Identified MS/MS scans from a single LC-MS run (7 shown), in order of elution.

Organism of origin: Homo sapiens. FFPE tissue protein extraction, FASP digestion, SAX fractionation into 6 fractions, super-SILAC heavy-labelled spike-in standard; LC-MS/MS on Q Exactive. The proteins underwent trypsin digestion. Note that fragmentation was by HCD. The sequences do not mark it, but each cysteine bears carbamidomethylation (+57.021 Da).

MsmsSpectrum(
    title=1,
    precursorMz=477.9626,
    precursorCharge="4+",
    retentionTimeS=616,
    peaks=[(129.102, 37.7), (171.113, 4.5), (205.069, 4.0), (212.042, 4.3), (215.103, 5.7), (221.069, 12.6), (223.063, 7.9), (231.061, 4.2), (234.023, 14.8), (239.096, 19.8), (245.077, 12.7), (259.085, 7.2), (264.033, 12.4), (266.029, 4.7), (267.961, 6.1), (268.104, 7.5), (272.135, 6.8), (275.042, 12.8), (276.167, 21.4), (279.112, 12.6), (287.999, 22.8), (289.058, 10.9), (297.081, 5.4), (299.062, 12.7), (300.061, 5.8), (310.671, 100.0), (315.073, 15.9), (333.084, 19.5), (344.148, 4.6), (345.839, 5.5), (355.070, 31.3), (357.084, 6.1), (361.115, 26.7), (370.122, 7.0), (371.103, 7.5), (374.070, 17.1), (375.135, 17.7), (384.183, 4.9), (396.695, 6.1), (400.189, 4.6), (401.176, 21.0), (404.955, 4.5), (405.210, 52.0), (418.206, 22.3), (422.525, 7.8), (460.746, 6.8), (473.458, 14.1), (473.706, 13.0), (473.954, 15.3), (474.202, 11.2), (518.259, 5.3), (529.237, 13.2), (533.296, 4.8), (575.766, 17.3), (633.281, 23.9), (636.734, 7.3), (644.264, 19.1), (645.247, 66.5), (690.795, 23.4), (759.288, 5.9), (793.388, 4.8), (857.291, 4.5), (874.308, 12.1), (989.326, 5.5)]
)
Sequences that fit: {"RDEQDDDDKGDSKETR": "very strong"}
Peak labels: 231.061: int. DD; 245.077: int. DE; 272.135: b2; 276.167: y2; 310.671: y5 2+; 345.839: y9 3+; 384.183: y10 3+; 396.695: y7 2+; 401.176: b3; 405.210: y3; 422.525: y11 3+; 460.746: y8 2+; 473.458: parent-H2O 4+; 473.706: parent-NH3 4+; 473.954: parent-NH3 4+ iso1; 474.202: parent-NH3 4+ iso2; 518.259: y9 2+; 529.237: b4; 533.296: y4; 575.766: y10 2+; 633.281: y11 2+; 636.734: b11-NH3 2+; 644.264: b5; 645.247: b11 2+; 690.795: y12 2+; 759.288: b6; 857.291: b7-NH3; 874.308: b7

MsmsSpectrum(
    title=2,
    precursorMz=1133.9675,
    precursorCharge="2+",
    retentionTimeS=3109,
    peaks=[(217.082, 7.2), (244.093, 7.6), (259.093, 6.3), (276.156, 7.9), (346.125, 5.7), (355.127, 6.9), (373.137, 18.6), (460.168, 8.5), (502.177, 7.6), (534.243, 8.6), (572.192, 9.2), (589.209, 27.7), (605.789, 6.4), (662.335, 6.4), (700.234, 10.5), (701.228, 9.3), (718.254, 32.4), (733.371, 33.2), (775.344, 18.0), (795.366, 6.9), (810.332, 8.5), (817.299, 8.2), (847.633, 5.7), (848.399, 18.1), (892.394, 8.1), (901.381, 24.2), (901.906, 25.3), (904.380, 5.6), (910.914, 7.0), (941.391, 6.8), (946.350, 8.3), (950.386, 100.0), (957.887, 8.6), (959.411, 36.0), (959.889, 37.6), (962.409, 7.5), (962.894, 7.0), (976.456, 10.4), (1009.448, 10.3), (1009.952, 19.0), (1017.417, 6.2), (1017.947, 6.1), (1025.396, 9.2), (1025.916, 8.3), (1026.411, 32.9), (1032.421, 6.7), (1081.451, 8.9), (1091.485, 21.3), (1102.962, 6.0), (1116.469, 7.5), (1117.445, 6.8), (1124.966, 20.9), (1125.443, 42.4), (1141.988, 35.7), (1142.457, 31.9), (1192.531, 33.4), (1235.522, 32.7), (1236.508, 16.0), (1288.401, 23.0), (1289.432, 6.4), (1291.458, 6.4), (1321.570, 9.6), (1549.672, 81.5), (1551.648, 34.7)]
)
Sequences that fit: {"SEENEEPMETDQN[+0.9840]AKEEEK": "very strong"}
Peak labels: 217.082: b2; 244.093: int. EN; 259.093: int. EE; 276.156: y2; 346.125: b3; 355.127: int. EEN-H2O; 373.137: int. EEN; 460.168: b4; 502.177: int. EENE; 534.243: y4; 572.192: b5-NH3; 589.209: b5; 662.335: y5; 700.234: b6-H2O; 701.228: b6-NH3; 718.254: b6; 733.371: y6; 775.344: y13 2+; 848.399: y7; 904.380: y15 2+; 946.350: b8; 976.456: y8; 1017.417: y17-NH3 2+; 1025.916: y17 2+; 1081.451: y18-H2O 2+; 1091.485: y9; 1124.966: parent-H2O 2+; 1125.443: parent-NH3 2+; 1192.531: y10; 1291.458: b11; 1321.570: y11; 1549.672: y13

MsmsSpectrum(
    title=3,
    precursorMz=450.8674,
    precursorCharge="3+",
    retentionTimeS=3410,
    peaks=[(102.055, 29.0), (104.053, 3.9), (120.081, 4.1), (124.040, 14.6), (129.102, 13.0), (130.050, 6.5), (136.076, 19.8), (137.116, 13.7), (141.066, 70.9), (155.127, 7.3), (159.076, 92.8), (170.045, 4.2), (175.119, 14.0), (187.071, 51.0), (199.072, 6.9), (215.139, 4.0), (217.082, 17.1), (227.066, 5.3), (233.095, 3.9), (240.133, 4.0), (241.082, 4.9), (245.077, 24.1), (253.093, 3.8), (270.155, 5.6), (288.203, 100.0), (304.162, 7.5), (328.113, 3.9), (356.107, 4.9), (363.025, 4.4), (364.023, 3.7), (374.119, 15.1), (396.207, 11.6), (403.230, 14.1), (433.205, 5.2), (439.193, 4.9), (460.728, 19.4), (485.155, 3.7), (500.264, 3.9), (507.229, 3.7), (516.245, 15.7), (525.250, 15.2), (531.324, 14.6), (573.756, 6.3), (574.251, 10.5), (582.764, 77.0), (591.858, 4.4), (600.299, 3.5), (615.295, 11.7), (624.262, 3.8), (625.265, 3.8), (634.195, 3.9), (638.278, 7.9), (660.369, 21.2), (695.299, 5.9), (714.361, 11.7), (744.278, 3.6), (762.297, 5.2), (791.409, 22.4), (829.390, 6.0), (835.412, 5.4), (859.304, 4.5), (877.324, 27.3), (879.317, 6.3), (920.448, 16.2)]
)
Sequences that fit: {"GEN[+0.9840]EEMEKDLR": "very strong"}
Peak labels: 102.055: E immonium; 104.053: M immonium; 159.076: a2; 175.119: y1; 187.071: b2; 217.082: int. EN[+0.9840]-CO; 227.066: int. EN[+0.9840]-H2O; 245.077: int. EN[+0.9840]; 288.203: y2; 356.107: int. EN[+0.9840]E-H2O; 374.119: int. EN[+0.9840]E; 396.207: y6 2+; 403.230: y3; 460.728: y7 2+; 516.245: y8-H2O 2+; 525.250: y8 2+; 531.324: y4; 573.756: y9-H2O 2+; 574.251: y9-NH3 2+; 582.764: y9 2+; 638.278: y10-H2O 2+; 660.369: y5; 791.409: y6; 920.448: y7

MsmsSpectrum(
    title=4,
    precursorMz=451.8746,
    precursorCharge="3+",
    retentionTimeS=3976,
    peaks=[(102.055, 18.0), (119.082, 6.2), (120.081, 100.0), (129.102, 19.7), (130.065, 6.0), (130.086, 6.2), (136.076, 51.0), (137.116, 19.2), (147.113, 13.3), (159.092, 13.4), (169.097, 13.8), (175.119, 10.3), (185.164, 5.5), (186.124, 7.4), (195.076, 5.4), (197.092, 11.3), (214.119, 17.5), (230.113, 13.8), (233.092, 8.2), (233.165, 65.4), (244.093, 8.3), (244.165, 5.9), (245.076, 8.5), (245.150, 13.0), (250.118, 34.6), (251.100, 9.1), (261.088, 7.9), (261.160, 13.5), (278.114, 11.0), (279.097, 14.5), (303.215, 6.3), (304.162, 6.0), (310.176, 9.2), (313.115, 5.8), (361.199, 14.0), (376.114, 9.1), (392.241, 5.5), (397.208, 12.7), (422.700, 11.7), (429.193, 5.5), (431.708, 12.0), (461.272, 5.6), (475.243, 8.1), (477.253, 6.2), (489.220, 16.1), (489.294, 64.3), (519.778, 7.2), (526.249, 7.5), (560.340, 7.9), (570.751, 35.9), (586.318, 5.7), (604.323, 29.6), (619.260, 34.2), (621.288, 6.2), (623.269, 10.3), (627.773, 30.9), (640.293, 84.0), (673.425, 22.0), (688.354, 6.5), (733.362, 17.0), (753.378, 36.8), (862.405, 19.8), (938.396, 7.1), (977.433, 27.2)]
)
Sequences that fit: {"VNYDEEN[+0.9840]WRK": "very strong"}
Peak labels: 102.055: E immonium; 129.102: y1-H2O; 130.086: y1-NH3; 136.076: Y immonium; 147.113: y1; 159.092: W immonium; 186.124: a2; 197.092: b2-NH3; 214.119: b2; 245.150: y3 2+; 303.215: y2; 422.700: y6-H2O 2+; 431.708: y6 2+; 489.220: y7 2+; 489.294: y3; 570.751: y8 2+; 604.323: y4; 619.260: y9-NH3 2+; 627.773: y9 2+; 733.362: y5; 862.405: y6; 977.433: y7

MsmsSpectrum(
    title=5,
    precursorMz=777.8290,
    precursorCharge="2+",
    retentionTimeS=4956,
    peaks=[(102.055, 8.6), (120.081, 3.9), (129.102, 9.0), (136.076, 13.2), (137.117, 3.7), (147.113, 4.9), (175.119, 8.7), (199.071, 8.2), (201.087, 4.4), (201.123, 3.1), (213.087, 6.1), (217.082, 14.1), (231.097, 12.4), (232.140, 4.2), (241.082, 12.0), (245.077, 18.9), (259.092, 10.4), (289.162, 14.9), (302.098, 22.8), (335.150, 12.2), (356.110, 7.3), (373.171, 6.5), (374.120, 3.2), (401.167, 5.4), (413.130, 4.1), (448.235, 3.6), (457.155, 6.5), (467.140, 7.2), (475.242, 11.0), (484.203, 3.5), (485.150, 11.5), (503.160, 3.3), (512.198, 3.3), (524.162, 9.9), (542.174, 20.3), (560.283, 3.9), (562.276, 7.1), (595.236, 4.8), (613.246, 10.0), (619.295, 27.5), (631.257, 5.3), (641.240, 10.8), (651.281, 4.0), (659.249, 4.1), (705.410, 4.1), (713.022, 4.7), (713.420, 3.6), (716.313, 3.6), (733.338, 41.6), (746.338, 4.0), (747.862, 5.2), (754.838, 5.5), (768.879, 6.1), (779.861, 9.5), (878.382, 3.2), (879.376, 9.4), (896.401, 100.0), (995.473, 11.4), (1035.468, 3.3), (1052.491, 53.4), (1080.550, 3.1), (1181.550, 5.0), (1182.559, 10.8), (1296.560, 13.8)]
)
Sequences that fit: {"EEN[+0.9840]EGVYNGSWGGR": "very strong"}
Peak labels: 102.055: a1; 136.076: Y immonium; 175.119: y1; 217.082: int. EN[+0.9840]-CO; 231.097: a2; 232.140: y2; 241.082: b2-H2O; 245.077: int. EN[+0.9840]; 259.092: b2; 289.162: y3; 302.098: int. N[+0.9840]EG; 356.110: b3-H2O; 374.120: b3; 401.167: int. N[+0.9840]EGV; 475.242: y4; 485.150: b4-H2O; 503.160: b4; 542.174: b5-H2O; 562.276: y5; 619.295: y6; 631.257: a6; 641.240: b6-H2O; 659.249: b6; 716.313: y7-NH3; 733.338: y7; 878.382: y8-H2O; 879.376: y8-NH3; 896.401: y8; 995.473: y9; 1035.468: y10-NH3; 1052.491: y10; 1296.560: y12

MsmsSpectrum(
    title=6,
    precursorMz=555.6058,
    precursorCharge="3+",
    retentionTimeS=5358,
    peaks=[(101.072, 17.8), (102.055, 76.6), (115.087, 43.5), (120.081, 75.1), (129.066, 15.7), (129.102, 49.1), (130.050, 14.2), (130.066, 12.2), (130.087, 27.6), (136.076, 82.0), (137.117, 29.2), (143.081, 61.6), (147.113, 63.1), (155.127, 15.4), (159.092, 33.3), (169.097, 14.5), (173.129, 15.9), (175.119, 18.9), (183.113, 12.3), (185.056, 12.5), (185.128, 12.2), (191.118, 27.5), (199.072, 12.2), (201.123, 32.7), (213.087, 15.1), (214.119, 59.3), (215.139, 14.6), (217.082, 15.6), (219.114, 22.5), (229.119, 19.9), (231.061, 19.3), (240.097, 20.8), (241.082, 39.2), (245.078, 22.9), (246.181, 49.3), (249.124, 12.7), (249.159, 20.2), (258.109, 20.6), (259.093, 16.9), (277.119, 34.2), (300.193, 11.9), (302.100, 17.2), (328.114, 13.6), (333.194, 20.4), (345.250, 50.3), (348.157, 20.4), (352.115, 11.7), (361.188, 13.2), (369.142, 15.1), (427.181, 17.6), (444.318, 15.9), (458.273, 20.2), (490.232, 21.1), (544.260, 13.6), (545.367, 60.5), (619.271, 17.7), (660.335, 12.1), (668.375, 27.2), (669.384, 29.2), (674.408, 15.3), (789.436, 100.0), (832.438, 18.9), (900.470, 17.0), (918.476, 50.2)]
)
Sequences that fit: {"AAAFEEQEN[+0.9840]ETVVVK": "very strong"}
Peak labels: 101.072: Q immonium; 102.055: E immonium; 115.087: a2; 120.081: F immonium; 129.102: y1-H2O; 130.087: y1-NH3; 143.081: b2; 147.113: y1; 173.129: y3 2+; 183.113: int. TV-H2O; 191.118: int. AF-CO; 201.123: int. TV; 214.119: b3; 217.082: int. EN[+0.9840]-CO; 219.114: int. AF; 240.097: int. EQ-H2O; 241.082: int. EE-H2O; 245.078: int. EN[+0.9840]; 246.181: y2; 249.124: int. FE-CO; 258.109: int. EQ; 259.093: int. EE; 277.119: int. FE; 300.193: int. TVV; 333.194: a4; 345.250: y3; 348.157: int. AFE; 361.188: b4; 444.318: y4; 490.232: b5; 545.367: y5; 619.271: b6; 674.408: y6; 789.436: y7; 900.470: y8-H2O; 918.476: y8

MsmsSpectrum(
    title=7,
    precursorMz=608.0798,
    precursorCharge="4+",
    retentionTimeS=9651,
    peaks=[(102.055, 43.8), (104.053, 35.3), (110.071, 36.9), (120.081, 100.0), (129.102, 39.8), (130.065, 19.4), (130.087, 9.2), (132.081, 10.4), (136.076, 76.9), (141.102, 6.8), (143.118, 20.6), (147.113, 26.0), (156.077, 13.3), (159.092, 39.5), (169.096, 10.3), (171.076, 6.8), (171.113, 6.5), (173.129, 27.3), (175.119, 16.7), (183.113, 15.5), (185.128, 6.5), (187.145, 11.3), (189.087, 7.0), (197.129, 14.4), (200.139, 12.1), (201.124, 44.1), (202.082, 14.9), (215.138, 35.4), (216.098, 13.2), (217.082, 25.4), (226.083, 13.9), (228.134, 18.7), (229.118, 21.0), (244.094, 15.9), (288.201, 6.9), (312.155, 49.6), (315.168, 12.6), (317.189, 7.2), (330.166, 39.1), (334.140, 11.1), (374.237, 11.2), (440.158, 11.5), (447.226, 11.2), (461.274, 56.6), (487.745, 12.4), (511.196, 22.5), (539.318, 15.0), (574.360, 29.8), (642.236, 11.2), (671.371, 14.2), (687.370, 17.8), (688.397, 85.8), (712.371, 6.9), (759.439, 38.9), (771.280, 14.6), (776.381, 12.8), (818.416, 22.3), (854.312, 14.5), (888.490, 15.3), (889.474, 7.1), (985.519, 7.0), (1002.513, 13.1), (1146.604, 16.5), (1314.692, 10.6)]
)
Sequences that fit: {"ISELDAFLKEPALNEANLSNLK": "very strong"}
Peak labels: 102.055: E immonium; 120.081: F immonium; 129.102: y1-H2O; 130.087: y1-NH3; 141.102: int. PA-CO; 147.113: y1; 169.096: int. PA; 173.129: a2; 183.113: b2-H2O; 185.128: int. AL; 189.087: int. SE-CO; 200.139: int. LN-CO; 201.124: b2; 202.082: int. SN; 216.098: int. NE-CO; 217.082: int. SE; 226.083: int. NE-H2O; 228.134: int. LN; 229.118: int. LD; 244.094: int. NE; 312.155: b3-H2O; 315.168: int. NLS; 330.166: b3; 334.140: int. DAF; 374.237: y3; 447.226: int. LDAF; 461.274: y4; 574.360: y5; 671.371: y6-NH3; 688.397: y6; 759.439: y7; 776.381: b7; 888.490: y8; 889.474: b8; 985.519: y18-NH3 2+; 1002.513: y9; 1146.604: b10; 1314.692: b12